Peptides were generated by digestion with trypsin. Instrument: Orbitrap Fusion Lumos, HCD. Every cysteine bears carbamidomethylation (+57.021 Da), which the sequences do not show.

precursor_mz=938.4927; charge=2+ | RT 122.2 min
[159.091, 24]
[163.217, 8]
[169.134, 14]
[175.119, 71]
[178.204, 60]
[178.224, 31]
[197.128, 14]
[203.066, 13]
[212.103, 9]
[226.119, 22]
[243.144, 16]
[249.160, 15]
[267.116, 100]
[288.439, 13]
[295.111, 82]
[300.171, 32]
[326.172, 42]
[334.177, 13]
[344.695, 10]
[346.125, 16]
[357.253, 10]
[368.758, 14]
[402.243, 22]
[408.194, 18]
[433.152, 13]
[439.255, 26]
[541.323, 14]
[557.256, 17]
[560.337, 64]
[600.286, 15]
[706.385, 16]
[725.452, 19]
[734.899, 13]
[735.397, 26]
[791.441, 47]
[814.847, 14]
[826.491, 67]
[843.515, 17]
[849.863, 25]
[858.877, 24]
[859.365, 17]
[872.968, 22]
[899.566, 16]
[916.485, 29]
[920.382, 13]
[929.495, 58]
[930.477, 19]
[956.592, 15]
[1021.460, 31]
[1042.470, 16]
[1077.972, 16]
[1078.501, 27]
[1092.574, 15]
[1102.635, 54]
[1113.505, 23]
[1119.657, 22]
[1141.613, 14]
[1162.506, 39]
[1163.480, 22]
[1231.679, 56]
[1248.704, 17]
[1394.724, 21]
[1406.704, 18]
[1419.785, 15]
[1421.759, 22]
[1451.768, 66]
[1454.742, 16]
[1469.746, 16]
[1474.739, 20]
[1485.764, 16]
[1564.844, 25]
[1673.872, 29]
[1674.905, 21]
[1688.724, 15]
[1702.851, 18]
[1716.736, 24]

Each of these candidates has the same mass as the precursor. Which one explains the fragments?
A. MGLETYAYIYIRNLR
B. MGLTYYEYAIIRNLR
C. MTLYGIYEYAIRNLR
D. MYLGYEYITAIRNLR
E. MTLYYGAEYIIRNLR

MYLGYEYITAIRNLR, listed as D. Count the b and y ions that match: 4 for A, 4 for B, 4 for C, 15 for D and 4 for E.

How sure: almost certain, 99%
Marked peaks:
m/z 175.119: y1
m/z 267.116: a2
m/z 295.111: b2
m/z 334.177: int(YLG)
m/z 402.243: y3
m/z 408.194: b3
m/z 541.323: y4-17
m/z 560.337: y9^2
m/z 706.385: y11^2
m/z 734.899: y12^2
m/z 791.441: y13^2
m/z 826.491: y7-17
m/z 843.515: y7
m/z 872.968: y14^2
m/z 920.382: b7
m/z 929.495: parent-18^2
m/z 956.592: y8
m/z 1102.635: y9-17
m/z 1119.657: y9
m/z 1231.679: y10-17
m/z 1248.704: y10
m/z 1394.724: y11-17
m/z 1451.768: y12-17
m/z 1474.739: b12
m/z 1564.844: y13-17